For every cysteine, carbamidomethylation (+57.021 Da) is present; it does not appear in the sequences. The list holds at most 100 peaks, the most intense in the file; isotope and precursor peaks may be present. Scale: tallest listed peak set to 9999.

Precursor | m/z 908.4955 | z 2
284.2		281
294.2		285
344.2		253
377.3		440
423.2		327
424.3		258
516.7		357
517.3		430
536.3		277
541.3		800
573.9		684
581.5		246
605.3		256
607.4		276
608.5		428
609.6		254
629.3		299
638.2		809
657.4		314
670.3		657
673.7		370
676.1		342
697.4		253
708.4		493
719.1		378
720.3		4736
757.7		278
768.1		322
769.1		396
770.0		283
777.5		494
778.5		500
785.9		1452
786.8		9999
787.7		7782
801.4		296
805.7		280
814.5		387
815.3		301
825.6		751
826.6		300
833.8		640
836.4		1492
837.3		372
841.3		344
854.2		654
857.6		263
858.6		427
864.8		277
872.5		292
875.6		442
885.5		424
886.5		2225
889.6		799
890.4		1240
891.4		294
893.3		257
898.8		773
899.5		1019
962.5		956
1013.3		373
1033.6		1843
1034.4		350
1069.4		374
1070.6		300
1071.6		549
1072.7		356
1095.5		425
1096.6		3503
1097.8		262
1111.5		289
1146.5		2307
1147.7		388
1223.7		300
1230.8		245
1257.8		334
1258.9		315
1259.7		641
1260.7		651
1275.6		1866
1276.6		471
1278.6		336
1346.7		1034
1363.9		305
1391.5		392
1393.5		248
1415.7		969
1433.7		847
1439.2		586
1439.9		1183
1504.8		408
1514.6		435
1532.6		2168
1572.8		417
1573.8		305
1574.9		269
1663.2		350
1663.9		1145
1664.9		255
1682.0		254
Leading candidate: TIR[Label:13C(6)]PMDIEAIEASVMK[Label:13C(6)] - 0.99
Formula: C65[13C]12H134N20O25S2 | Precursor mass error: +5.0 ppm | Bond coverage: 12 of 15 | Source protein: Pyruvate dehydrogenase E1 component subunit beta, mitochondrial (Pdhb, Q9D051) | Protein positions: 270-285 | Residues whose order the peaks leave open: T1-I2, P4-M5, I7-E8
Marked peaks: y2 = 284.2, b3 = 377.3, y5 = 541.3, b5 = 605.3, b11++ = 638.2, y6 = 670.3, b6 = 720.3, y14++ = 801.4, y8-H2O = 836.4, prec-H2O++ = 899.5, b8 = 962.5, b9 = 1033.6, b9 M+1 = 1034.4, y10 = 1096.6, b10 = 1146.5, b10 M+1 = 1147.7, b11 = 1275.6, b11 M+1 = 1276.6, b12 = 1346.7, b13-H2O = 1415.7, b13 = 1433.7, y13 = 1439.9, a14 = 1504.8, b14 = 1532.6, b15 = 1663.9, b15 M+1 = 1664.9

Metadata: Species of origin: Mus musculus. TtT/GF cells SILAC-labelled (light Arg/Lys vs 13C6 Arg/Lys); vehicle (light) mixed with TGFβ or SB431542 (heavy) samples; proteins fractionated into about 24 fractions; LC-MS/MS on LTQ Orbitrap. Sample details: strain: TtT/GF; material: cultured cells; silac mix: vehicle (light) and SB431542 TGFβ receptor I inhibitor (heavy); fraction: fraction 5. Enzymatic digestion was performed using trypsin. The spectra were recorded on LTQ Orbitrap. Fragment masses are of low resolution, good to about 0.5 m/z.